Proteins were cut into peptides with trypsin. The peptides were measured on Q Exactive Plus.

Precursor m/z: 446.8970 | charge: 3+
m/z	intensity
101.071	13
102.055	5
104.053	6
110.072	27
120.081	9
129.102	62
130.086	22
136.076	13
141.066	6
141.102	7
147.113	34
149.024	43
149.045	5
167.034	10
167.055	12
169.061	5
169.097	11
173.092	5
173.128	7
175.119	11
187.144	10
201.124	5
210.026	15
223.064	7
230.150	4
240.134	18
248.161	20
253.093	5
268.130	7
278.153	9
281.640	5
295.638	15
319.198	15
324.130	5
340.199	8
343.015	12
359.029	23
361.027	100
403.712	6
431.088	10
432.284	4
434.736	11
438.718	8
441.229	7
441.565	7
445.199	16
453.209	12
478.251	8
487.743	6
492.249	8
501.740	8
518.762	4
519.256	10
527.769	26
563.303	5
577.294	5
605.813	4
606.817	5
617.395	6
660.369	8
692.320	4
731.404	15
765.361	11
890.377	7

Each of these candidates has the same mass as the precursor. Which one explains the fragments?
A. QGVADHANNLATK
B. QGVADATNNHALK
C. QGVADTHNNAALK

QGVADHANNLATK, choice A.

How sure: high
Ion assignments:
129.102	y1-H2O
147.113	y1
110.072	immonium H
527.769	y10++
130.086	y1-NH3
248.161	y2
445.199	b9-H2O++
731.404	y7
295.638	b6-H2O++
319.198	y3
101.071	a1
453.209	b5-H2O
434.736	y8++
519.256	y10-NH3++
660.369	y6
492.249	y9++
501.740	b10-H2O++
890.377	b9-NH3
268.130	b3-NH3
324.130	ADH internal
169.061	b2-NH3
230.150	y2-H2O
518.762	y10-H2O++
605.813	y12++
432.284	y4